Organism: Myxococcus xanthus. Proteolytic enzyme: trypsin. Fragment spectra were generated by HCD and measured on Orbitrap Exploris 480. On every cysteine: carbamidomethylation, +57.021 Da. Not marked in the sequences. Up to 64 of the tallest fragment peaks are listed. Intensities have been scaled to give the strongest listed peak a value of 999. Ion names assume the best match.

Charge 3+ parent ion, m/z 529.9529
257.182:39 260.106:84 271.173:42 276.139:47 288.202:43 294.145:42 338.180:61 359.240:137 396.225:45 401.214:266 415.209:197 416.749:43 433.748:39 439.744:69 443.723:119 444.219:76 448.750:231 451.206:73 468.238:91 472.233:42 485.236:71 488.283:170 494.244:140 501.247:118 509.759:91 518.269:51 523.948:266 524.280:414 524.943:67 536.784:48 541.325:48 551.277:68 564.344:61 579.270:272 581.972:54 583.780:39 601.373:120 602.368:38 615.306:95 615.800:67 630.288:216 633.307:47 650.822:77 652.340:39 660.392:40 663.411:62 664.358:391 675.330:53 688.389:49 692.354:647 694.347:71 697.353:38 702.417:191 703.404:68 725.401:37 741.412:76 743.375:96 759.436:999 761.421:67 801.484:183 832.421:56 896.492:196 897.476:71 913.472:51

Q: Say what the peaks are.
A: y2-NH3 (271.173); y2 (288.202); y3 (359.240); b6 2+ (415.209); y8-H2O 2+ (439.744); b7 2+ (443.723); y8 2+ (448.750); b3 (451.206); b8-H2O 2+ (485.236); y4 (488.283); b8 2+ (494.244); precursor-H2O 3+ (523.948); precursor-NH3 3+ (524.280); a4 (551.277); b4 (579.270); y5 (601.373); b10 2+ (615.306); b11 2+ (650.822); a5 (664.358); b5-NH3 (675.330); b5 (692.354); y6 (702.417); y7 (759.436); y8 (896.492)

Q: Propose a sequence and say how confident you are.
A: RMYQLHGTIEALR
Match confidence: almost certain, 99%